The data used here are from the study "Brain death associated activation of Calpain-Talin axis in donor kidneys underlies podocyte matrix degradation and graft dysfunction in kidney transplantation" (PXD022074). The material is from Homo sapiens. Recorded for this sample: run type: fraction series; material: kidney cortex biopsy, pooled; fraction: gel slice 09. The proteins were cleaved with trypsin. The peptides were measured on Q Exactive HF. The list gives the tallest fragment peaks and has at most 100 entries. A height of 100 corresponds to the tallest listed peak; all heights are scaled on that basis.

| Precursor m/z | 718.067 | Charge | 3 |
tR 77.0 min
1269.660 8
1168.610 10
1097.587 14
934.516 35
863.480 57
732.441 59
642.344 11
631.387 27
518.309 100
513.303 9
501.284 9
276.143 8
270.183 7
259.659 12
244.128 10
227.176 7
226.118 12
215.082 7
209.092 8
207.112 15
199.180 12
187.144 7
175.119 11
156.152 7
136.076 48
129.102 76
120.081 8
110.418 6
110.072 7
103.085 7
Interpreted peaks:
120.081  immonium F
136.076  immonium Y
175.119  y1
226.118  b2-18
244.128  b2
259.659  y4^2
270.183  internal GLV
501.284  y4-17
513.303  b5
518.309  y4
631.387  y5
642.344  b6
732.441  y6
863.480  y7
934.516  y8
1097.587  y9
1168.610  y10
1269.660  y11
First choice: DKGLVEKLTAYAMTIPFVR (confidence 98%)
Modifications: none; Formula: C99H162N24O27S; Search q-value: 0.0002; Protein's organism: Homo sapiens